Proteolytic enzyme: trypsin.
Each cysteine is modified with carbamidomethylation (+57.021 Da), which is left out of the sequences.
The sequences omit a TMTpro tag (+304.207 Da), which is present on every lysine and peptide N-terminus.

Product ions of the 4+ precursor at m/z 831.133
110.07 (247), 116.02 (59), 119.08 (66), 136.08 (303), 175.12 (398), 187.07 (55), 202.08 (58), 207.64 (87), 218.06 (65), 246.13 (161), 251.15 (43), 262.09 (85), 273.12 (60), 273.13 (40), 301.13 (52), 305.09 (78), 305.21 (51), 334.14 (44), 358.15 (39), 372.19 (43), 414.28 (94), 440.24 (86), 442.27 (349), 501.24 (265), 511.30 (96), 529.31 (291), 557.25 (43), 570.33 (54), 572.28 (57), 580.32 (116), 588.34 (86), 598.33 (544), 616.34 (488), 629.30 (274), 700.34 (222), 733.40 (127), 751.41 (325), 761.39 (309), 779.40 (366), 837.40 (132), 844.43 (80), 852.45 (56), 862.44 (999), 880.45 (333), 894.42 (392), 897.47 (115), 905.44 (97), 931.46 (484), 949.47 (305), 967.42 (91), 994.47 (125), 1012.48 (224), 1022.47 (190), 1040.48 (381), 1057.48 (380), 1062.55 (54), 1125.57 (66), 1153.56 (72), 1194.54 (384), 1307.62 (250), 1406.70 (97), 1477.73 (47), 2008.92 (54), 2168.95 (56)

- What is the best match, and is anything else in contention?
  HSSYTCICGSGENSAVLHYGHAGAPNDR - very high, 99%

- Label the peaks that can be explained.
  862.44 is b5-H2O, 598.33 is b3-H2O, 616.34 is b3, 175.12 is y1, 894.42 is y9, 1194.54 is y11, 1040.48 is b6, 1057.48 is y10, 779.40 is b4, 442.27 is b1, 880.45 is b5, 751.41 is a4, 761.39 is b4-H2O, 136.08 is Imm-Y, 529.31 is b2, 629.30 is y6, 501.24 is y4, 1307.62 is y12, 110.07 is Imm-H, 1012.48 is a6, 700.34 is y7, 1022.47 is b6-H2O, 837.40 is y8, 1406.70 is y13, 511.30 is b2-H2O, 414.28 is a1, 588.34 is a3, 262.09 is TC internal, 305.09 is CGS internal, 1153.56 is b7, 1125.57 is a7, 218.06 is CG internal, 273.12 is y2-NH3, 202.08 is NS internal, 572.28 is y5, 2168.95 is y21, 852.45 is a5, 187.07 is GE internal, 2008.92 is y20, 301.13 is HY internal, 305.21 is cleaved tag, 1477.73 is y14, 372.19 is NSAV internal, 251.15 is LH internal, 273.13 is HY-CO internal, 358.15 is HYG internal

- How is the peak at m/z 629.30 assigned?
  Peak at m/z 629.30, assigned y6: the last 6 residues (GAPNDR), charge 1+.

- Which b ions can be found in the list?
  b1, b2, b3, b4, b5, b6 and b7.